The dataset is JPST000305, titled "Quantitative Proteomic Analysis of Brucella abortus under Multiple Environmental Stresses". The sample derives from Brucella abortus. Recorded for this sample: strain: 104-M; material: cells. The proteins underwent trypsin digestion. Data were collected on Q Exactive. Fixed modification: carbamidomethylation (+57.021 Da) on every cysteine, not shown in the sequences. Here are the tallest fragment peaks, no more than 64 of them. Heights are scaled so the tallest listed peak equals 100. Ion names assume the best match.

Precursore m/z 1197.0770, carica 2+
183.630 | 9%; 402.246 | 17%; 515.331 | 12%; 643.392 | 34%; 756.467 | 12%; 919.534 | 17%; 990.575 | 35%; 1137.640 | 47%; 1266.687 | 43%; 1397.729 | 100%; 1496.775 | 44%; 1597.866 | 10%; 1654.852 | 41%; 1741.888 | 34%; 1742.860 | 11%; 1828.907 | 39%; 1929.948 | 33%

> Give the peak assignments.
mz,ion
1397.729,y12
1137.640,y10
1496.775,y13
1266.687,y11
1654.852,y15
1828.907,y17
990.575,y9
1741.888,y16
643.392,y6
1929.948,y18
919.534,y8
402.246,y4
515.331,y5
756.467,y7
1597.866,y14

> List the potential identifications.
YGNETSSGTVMEFAYIQLGGLR - 99%

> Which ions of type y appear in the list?
y4, y5, y6, y7, y8, y9, y10, y11, y12, y13, y14, y15, y16, y17 and y18.

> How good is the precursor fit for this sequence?
Calc. m/z 1197.0757, error +1.1 ppm.

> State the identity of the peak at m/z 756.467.
The peak at m/z 756.467 is the ion y7, which here means the last 7 residues (IQLGGLR), charge 1+.